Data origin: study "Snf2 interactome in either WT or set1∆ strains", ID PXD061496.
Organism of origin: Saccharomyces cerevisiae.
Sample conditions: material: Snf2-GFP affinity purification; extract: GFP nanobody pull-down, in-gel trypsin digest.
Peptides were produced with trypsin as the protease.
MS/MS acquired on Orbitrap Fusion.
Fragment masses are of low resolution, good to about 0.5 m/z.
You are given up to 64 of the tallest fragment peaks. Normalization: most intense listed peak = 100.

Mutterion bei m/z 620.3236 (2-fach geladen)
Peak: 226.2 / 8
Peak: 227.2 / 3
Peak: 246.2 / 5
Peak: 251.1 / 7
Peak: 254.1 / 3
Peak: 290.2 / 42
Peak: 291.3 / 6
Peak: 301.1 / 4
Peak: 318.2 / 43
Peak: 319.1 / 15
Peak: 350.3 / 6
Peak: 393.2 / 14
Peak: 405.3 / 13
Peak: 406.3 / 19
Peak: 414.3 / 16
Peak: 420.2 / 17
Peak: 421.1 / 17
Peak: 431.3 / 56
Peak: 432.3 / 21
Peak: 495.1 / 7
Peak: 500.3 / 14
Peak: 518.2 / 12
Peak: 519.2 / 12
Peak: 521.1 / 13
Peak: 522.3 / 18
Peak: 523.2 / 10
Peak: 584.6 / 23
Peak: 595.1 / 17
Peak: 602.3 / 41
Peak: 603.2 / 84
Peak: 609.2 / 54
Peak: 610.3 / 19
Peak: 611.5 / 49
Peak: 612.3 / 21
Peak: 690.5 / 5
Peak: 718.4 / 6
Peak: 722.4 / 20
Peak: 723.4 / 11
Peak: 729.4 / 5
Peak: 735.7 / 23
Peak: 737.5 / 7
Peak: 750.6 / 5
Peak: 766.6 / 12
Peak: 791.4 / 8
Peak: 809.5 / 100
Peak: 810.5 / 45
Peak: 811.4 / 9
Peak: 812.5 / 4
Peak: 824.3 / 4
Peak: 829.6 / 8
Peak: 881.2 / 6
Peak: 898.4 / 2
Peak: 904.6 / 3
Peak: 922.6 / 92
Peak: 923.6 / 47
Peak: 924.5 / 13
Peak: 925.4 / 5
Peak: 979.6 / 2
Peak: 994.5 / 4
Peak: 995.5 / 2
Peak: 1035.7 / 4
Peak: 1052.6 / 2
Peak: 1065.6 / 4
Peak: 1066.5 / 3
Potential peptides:
* [+57.0215]-M[+15.9949]LLSLSEFAR, 0.90
Elemental formula: C54H90N14O17S | Precursor mass error: -0.2 ppm | Backbone bonds with an ion: 9 of 9 | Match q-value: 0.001 | Protein match: Transcription regulatory protein SNF2 (SNF2, P22082) | Protein positions: 293-302 | Observed mass: 1238.633 Da | Order not fixed by the main ion series: none
Peak identities: y7+ (809.5) | y8+ (922.6) | b3+ (431.3) | y5+ (609.2) | p-H2O++ (611.5) | y8+ iso1 (923.6) | y7+ iso1 (810.5) | b2+ (318.2) | a2+ (290.2) | b3+ iso1 (432.3) | y6+ (722.4) | y5+ iso1 (610.3) | y4+ (522.3) | b3-NH3+ (414.3) | y3+ (393.2) | b4-H2O+ (500.3) | y7++ (405.3) | b4+ (518.2) | y6+ iso1 (723.4) | y7-H2O+ (791.4) | b6+ (718.4) | y2+ (246.2) | a6+ (690.5) | b9+ (1065.6) | b2-NH3+ (301.1) | y9+ (1035.7) | b8+ (994.5) | b9+ iso1 (1066.5) | y8-H2O+ (904.6) | b8+ iso1 (995.5)